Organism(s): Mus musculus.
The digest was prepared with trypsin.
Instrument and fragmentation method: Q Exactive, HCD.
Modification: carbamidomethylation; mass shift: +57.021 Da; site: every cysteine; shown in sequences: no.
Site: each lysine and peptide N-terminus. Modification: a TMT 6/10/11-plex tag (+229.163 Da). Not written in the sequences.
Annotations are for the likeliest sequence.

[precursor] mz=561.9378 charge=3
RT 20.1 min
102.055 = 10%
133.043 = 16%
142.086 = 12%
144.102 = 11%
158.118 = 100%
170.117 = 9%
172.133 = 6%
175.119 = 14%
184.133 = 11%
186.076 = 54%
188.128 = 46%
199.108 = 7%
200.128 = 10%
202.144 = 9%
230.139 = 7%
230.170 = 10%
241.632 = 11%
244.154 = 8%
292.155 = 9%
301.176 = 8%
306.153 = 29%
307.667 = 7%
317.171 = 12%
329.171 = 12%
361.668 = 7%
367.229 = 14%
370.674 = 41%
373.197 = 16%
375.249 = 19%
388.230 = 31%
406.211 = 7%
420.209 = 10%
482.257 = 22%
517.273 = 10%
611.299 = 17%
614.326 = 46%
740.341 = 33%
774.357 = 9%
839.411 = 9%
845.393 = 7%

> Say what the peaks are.
y(1) 175.119
y(4) 388.230
y(5) 517.273
y(6) 614.326
y(6)²⁺ 307.667
y(7) 774.357
y(8) 845.393
b(1) 367.229
b(2) 482.257
b(2)²⁺ 241.632
b(3) 611.299
b(3)²⁺ 306.153
b(4) 740.341
b(4)²⁺ 370.674
b(5) 839.411
b(5)²⁺ 420.209
b(4)-H2O²⁺ 361.668
immonium E 102.055
immonium C(cam) 133.043
tag ion 230.170

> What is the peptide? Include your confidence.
{"HDEEVACPEGGVR": "99%"}

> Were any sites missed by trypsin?
Missed sites: 0.